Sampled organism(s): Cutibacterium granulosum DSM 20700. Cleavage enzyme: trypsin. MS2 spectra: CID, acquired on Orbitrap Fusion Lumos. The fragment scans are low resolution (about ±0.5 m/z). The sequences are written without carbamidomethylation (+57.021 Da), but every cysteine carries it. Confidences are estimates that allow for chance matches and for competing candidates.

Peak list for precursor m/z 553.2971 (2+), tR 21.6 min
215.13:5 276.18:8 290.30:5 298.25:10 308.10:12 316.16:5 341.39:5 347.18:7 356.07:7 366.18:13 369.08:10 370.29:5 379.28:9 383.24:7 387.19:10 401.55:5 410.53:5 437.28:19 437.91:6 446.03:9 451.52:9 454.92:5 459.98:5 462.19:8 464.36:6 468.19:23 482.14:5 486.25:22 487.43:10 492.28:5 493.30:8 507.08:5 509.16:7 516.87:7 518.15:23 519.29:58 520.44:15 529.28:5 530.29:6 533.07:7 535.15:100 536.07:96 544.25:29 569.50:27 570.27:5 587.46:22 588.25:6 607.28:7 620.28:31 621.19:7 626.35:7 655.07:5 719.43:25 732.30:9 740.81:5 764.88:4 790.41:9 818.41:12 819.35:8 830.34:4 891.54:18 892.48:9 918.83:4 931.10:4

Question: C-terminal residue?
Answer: It is arginine (R).

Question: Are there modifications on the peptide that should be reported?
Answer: No, none.

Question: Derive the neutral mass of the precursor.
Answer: Result 1104.580 Da; calc: (m/z − 1.00728) × 2.

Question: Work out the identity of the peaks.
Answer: {"276.18": "y(2) +TR", "347.18": "y(3) +A", "462.19": "y(4) +D", "519.29": "y(5) +G", "620.28": "y(6) +T", "719.43": "y(7) +V", "790.41": "y(8) +A", "891.54": "y(9) +T", "215.13": "b(2) +LT", "316.16": "b(3) +T", "387.19": "b(4) +A", "486.25": "b(5) +V", "587.46": "b(6) +T", "830.34": "b(9) +GDA", "298.25": "b(3)-H2O", "369.08": "b(4)-H2O", "468.19": "b(5)-H2O", "569.50": "b(6)-H2O", "626.35": "b(7)-H2O", "544.25": "precursor-H2O(2+)", "520.44": "y(5) M+1", "621.19": "y(6) M+1", "892.48": "y(9) M+1"}

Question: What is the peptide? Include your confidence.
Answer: LTTAVTGDATR (firm)

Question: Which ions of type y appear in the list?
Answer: y2, y3, y4, y5, y6, y7, y8 and y9.

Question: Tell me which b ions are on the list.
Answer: b2, b3, b4, b5, b6 and b9.